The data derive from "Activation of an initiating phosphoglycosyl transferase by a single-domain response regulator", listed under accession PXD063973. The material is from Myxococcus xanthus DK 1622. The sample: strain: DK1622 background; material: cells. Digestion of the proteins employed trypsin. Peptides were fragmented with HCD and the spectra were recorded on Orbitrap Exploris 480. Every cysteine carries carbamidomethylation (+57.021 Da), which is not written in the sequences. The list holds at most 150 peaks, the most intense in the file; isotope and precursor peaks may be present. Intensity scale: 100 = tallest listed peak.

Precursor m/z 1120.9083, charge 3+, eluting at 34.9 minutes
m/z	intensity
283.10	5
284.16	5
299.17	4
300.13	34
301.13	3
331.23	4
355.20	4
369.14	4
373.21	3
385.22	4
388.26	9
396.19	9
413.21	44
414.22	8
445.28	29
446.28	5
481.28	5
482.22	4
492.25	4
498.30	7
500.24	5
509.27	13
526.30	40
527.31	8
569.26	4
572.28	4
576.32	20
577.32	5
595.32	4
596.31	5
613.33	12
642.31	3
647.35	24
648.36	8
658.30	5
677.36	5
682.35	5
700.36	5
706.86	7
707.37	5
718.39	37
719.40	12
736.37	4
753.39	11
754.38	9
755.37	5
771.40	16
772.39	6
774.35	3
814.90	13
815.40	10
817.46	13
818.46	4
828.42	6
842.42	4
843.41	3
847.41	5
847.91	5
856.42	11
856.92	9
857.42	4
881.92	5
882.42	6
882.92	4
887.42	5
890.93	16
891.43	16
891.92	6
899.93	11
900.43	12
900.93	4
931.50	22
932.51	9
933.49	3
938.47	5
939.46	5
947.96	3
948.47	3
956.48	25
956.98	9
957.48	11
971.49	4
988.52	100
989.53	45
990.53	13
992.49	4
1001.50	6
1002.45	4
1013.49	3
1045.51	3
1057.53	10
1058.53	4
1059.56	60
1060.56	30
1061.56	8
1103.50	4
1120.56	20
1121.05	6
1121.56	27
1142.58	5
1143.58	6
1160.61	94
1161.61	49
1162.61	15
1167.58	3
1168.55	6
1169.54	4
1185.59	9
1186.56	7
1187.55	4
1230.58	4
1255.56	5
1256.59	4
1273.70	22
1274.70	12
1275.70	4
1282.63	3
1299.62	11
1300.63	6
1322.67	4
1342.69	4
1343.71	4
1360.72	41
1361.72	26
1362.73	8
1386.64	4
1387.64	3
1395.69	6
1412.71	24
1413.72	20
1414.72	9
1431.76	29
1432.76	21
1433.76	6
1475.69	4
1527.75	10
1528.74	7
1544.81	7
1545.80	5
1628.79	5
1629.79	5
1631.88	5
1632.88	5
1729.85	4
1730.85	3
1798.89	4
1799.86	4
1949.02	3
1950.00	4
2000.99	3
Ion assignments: 331.23 (y(3)+ +LAK) | 388.26 (y(4)+ +G) | 445.28 (y(5)+ +G) | 576.32 (y(6)+ +M) | 647.35 (y(7)+ +A) | 718.39 (y(8)+ +A) | 817.46 (y(9)+ +V) | 931.50 (y(10)+ +N) | 988.52 (y(11)+ +G) | 1059.56 (y(12)+ +A) | 1160.61 (y(13)+ +T) | 1273.70 (y(14)+ +L) | 1360.72 (y(15)+ +S) | 1431.76 (y(16)+ +A) | 1631.88 (y(18)+ +SL) | 300.13 (b(3)+ +NGQ) | 413.21 (b(4)+ +L) | 526.30 (b(5)+ +I) | 613.33 (b(6)+ +S) | 700.36 (b(7)+ +S) | 771.40 (b(8)+ +A) | 828.42 (b(9)+ +G) | 956.48 (b(10)+ +Q) | 1057.53 (b(11)+ +T) | 1185.59 (b(12)+ +Q) | 1299.62 (b(13)+ +N) | 1412.71 (b(14)+ +I) | 1527.75 (b(15)+ +D) | 1628.79 (b(16)+ +T) | 1729.85 (b(17)+ +T) | 2000.99 (b(20)+ +SLA) | 971.49 (y(11)-NH3+) | 1143.58 (y(13)-NH3+) | 1322.67 (y(28)-NH3++) | 283.10 (b(3)-NH3+) | 396.19 (b(4)-NH3+) | 509.27 (b(5)-NH3+) | 595.32 (b(6)-H2O+) | 596.31 (b(6)-NH3+) | 682.35 (b(7)-H2O+) | 753.39 (b(8)-H2O+) | 754.38 (b(8)-NH3+) | 938.47 (b(10)-H2O+) | 939.46 (b(10)-NH3+) | 1167.58 (b(12)-H2O+) | 1168.55 (b(12)-NH3+) | 1395.69 (b(14)-NH3+) | 498.30 (a(5)+) | 299.17 (int(GQL)) | 373.21 (int(TSLA)) | 301.13 (b(3)+ iso1) | 414.22 (b(4)+ iso1) | 446.28 (y(5)+ iso1) | 577.32 (y(6)+ iso1) | 648.36 (y(7)+ iso1) | 719.40 (y(8)+ iso1) | 772.39 (b(8)+ iso1) | 818.46 (y(9)+ iso1) | 932.51 (y(10)+ iso1) | 957.48 (b(10)+ iso1) | 989.53 (y(11)+ iso1) | 990.53 (y(11)+ iso2) | 1058.53 (b(11)+ iso1) | 1060.56 (y(12)+ iso1) | 1061.56 (y(12)+ iso2) | 1161.61 (y(13)+ iso1) | 1162.61 (y(13)+ iso2) | 1274.70 (y(14)+ iso1) | 1275.70 (y(14)+ iso2) | 1300.63 (b(13)+ iso1) | 1361.72 (y(15)+ iso1) | 1362.73 (y(15)+ iso2) | 1413.72 (b(14)+ iso1) | 1414.72 (b(14)+ iso2) | 1432.76 (y(16)+ iso1) | 1433.76 (y(16)+ iso2) | 1528.74 (b(15)+ iso1) | 1629.79 (b(16)+ iso1) | 1632.88 (y(18)+ iso1) | 1730.85 (b(17)+ iso1)
ID: NGQLISSAGQTQNIDTTSLASLTAGNVAAMGGLAK
Assignment confidence: 99%
PTMs: none; Molecular formula: C139H238N42O52S; Backbone bonds with an ion: 29 of 34; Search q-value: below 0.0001; Source protein: Gliding motility protein MglB (mglB, Q1DB03); Protein positions: 37-71; Protein's organism: Myxococcus xanthus; Precursor neutral mass: 3359.703 Da; Residues the ladder does not order: N1-Q3, S18-L19, L33-K35